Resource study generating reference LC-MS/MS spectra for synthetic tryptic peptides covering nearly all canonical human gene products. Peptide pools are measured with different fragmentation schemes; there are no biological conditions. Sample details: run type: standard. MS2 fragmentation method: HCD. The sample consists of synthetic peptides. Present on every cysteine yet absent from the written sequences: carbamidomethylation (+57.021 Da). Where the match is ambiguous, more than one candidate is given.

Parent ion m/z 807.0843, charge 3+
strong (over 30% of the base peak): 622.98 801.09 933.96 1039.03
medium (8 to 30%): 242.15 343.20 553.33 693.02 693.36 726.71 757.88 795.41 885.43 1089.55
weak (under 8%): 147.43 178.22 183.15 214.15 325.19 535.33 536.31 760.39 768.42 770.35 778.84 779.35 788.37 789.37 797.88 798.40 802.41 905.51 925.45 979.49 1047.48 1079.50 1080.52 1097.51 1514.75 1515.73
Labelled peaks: a2 214.15, b2 242.15, b3-H2O 325.19, b3 343.20, b5-H2O 535.33, b5-NH3 536.31, b5 553.33, y20+++ 693.02, y20+++ M+1 693.36, y21+++ 726.71, y14++ 757.88, prec-H2O+++ 801.09, y17++ 885.43, b9 905.51, y18-NH3++ 925.45, y18++ 933.96, y20++ 1039.03, y21++ 1089.55, y14 1514.75
Proposed sequence: QLTPLPPSAPPSADDNIKTTAER 60%
Measured neutral mass: 2418.231 Da